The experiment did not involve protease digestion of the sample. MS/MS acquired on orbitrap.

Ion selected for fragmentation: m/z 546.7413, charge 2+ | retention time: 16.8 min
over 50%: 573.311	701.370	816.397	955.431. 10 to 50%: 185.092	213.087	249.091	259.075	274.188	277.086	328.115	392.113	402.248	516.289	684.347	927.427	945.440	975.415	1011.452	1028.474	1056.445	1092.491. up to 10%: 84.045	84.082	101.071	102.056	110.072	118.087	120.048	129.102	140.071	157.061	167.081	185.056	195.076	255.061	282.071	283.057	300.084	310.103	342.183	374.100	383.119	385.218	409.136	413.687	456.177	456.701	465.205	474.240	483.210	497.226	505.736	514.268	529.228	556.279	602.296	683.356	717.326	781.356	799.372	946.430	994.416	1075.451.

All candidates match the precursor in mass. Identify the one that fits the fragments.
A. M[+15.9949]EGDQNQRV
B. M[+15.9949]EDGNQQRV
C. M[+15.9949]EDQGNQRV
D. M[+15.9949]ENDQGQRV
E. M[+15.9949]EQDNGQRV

Candidate C, M[+15.9949]EDQGNQRV. Counting the matched b and y ions gives 7 for A, 8 for B, 10 for C, 6 for D and 7 for E.

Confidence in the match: confident
Labelled peaks:
  84.045 imm. E-H2O
  101.071 imm. Q
  102.056 imm. E
  118.087 y1
  120.048 a1
  213.087 b2-CH4SO
  249.091 a2
  259.075 b2-H2O
  274.188 y2
  277.086 b2
  328.115 b3-CH4SO
  374.100 b3-H2O
  385.218 y3-NH3
  392.113 b3
  402.248 y3
  456.177 b4-CH4SO
  516.289 y4
  556.279 y5-NH3
  573.311 y5
  684.347 y6-NH3
  701.370 y6
  799.372 y7-NH3
  816.397 y7
  927.427 y8-H2O
  945.440 y8